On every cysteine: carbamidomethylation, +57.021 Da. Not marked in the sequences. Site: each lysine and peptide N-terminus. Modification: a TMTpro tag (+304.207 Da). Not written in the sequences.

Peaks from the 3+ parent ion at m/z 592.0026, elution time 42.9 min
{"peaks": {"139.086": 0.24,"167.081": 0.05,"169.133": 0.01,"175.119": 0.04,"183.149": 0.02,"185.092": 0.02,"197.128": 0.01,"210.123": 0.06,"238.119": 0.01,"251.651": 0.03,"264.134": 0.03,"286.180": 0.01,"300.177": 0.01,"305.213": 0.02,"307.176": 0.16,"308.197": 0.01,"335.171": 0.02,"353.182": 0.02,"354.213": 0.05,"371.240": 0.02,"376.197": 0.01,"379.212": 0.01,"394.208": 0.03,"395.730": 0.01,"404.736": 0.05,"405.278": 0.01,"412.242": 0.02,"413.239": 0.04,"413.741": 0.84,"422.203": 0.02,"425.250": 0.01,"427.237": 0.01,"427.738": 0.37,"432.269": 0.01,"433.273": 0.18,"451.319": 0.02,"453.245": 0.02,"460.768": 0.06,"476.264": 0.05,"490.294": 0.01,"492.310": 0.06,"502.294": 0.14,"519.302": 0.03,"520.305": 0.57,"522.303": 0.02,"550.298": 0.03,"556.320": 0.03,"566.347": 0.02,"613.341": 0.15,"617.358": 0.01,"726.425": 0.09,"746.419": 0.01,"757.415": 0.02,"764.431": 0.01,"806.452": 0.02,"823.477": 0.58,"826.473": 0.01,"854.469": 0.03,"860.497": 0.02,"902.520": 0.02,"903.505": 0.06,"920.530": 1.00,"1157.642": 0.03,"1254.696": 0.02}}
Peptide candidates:
1) QSPAS[-18.0106]PPPLGGGAPVR [0.85]
Modifications: dehydration on S5; Theoretical neutral mass: 1772.9858 Da; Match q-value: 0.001; Taxon: Homo sapiens; Observed mass: 1772.986 Da
Peak identities:
- 175.119: y1
- 371.240: y3
- 556.320: y6
- 613.341: y7
- 307.176: y7++
- 726.425: y8
- 823.477: y9
- 412.242: y9++
- 920.530: y10
- 460.768: y10++
- 1157.642: y13
- 1254.696: y14
- 433.273: b1
- 520.305: b2
- 617.358: b3
- 757.415: b5
- 854.469: b6
- 354.213: y3-NH3
- 425.250: y4-NH3
- 806.452: y9-NH3
- 903.505: y10-NH3
- 502.294: b2-H2O
- 405.278: a1
- 492.310: a2
- 826.473: a6
- 139.086: int. S[-18.0106]P-CO
- 167.081: int. S[-18.0106]P
- 169.133: int. PV-CO
- 185.092: int. SP
- 197.128: int. PV
- 238.119: int. PAS[-18.0106]
- 264.134: int. S[-18.0106]PP
- 308.197: int. PPL
- 335.171: int. PAS[-18.0106]P
- 453.245: int. PLGGGA
- 305.213: intact tag

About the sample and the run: The biological source of the sample is Homo sapiens. Digestion was done with trypsin. Spectra were recorded on Orbitrap Ascend using HCD fragmentation.